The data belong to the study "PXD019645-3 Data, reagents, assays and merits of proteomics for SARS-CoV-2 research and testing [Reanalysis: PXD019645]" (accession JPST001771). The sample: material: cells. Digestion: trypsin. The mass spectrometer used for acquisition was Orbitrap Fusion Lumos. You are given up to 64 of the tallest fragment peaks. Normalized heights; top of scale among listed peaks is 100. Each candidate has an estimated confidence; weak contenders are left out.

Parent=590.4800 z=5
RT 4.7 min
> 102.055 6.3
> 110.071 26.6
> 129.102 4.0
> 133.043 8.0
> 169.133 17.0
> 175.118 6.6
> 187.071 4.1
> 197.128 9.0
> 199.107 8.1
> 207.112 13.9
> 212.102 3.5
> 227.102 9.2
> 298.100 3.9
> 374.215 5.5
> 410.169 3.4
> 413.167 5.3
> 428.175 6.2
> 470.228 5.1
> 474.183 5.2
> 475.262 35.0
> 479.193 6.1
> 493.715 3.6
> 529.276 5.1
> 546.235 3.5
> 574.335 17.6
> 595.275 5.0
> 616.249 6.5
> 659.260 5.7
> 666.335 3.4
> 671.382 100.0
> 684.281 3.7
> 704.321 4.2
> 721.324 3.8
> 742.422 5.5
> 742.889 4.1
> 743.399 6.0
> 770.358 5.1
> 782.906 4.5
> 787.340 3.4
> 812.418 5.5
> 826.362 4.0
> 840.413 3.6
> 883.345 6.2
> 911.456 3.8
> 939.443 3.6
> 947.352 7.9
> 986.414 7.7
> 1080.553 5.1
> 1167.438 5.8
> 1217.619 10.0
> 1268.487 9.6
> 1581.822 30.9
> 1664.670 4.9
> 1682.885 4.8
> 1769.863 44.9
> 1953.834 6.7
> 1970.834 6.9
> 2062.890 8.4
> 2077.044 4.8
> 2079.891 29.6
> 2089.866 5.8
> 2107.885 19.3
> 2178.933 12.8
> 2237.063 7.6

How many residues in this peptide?
Length: 28 residues.

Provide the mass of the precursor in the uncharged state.
2947.364 Da, found by subtracting 1.00728 from the m/z and multiplying the difference by 5.

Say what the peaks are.
175.12 [y(1) +R], 374.22 [y(3) +QA], 475.26 [y(4) +T], 574.34 [y(5) +V], 671.38 [y(6) +P], 742.42 [y(7) +A], 1080.55 [y(10) +SNH], 1217.62 [y(11) +H], 742.89 [y(14)++ +PAV], 1581.82 [y(15) +P], 1682.89 [y(16) +T], 2077.04 [y(20)], 2237.06 [y(21) +C(cam)], 197.13 [b(2) +VP], 684.28 [b(13)++], 782.91 [y(15)-NH3++], 169.13 [a(2)], 187.07 [internal-EG], 199.11 [internal-TP], 227.10 [internal-PE], 413.17 [internal-PEGE], 102.06 [imm(E)], 110.07 [imm(H)], 133.04 [imm(C(cam))]

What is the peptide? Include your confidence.
VPEGEEAC(cam)GEAHTPPAVHSNHAPVTQAR
ID confidence: 99%
Other contenders: none found

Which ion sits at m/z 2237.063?
You are looking at y(21) at m/z 2237.063, which corresponds to the last 21 residues (CGEAHTPPAVHSNHAPVTQAR), charge 1+.